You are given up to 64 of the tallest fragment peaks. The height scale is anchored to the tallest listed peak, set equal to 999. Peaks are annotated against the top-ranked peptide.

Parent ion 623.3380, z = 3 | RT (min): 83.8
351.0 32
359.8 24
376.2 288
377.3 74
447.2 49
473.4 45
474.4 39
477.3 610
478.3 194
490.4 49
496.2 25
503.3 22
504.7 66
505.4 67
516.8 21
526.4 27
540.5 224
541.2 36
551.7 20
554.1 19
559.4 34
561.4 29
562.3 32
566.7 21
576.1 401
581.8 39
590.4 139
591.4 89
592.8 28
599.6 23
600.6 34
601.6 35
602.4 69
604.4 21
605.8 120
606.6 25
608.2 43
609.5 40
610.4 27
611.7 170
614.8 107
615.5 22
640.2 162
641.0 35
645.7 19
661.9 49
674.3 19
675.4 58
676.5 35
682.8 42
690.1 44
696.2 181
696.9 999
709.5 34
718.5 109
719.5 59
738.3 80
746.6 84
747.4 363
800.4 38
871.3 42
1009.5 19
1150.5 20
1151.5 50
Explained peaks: {"y1 +K[+229.1629]": 376.2, "y2 +T": 477.3, "y3 +I": 590.4, "y4 +Q": 718.5, "b2 +[+229.1629]-SW": 503.3, "b3 +T": 604.4, "b4 +A": 675.4, "b8++": 540.5, "b9 +A": 1150.5, "b9++": 576.1, "b10++ +Q": 640.2, "b11++ +I": 696.2, "b12-H2O++ or b12-NH3++": 738.3, "b5 or b12++": 746.6, "y1 13C": 377.3, "y2 13C": 478.3, "y4 13C": 719.5}
Ranking:
1) [+229.1629]-SWTAADM[+15.9949]AAQITK[+229.1629], confident
Modified residues: a TMT 6/10/11-plex tag on the N-terminus, oxidation on M7 and a TMT 6/10/11-plex tag on K13; Molecular formula: C76[13C]8H136N18[15N]2O25S; Calculated mass: 1866.9915 Da; Backbone bonds with an ion: 8 of 12; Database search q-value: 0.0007

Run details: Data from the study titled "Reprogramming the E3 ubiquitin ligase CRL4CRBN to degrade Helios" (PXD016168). The specimen is from Homo sapiens. Digestion of the proteins employed trypsin. Fragmentation by CID; spectra measured on Orbitrap Fusion Lumos. Fragment tolerance: 0.5 m/z.